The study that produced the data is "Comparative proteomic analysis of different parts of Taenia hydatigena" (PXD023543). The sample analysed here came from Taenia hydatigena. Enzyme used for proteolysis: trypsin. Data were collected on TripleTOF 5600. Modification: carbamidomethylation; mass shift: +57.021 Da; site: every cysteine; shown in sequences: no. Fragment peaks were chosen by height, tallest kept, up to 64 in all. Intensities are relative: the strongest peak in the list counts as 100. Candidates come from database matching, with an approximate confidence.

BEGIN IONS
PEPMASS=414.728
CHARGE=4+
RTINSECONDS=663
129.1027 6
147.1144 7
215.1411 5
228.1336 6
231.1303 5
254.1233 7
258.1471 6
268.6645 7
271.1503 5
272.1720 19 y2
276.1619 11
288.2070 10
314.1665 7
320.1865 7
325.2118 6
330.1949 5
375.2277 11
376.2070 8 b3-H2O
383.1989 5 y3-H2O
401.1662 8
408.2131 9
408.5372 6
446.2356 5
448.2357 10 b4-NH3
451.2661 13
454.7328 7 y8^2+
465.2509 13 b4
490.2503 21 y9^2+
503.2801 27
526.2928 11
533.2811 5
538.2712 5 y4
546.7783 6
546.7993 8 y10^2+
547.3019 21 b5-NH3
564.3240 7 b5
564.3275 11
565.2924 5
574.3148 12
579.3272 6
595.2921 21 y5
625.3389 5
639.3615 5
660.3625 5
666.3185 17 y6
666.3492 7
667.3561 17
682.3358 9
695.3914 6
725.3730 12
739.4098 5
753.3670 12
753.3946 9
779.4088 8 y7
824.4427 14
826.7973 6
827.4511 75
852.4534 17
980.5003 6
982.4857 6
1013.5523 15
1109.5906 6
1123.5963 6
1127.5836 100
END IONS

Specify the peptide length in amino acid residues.
A total of 15 residues.

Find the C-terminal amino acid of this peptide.
R = arginine.

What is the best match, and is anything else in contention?
1. KHQAVLAEIAGHEPR	confident, 99%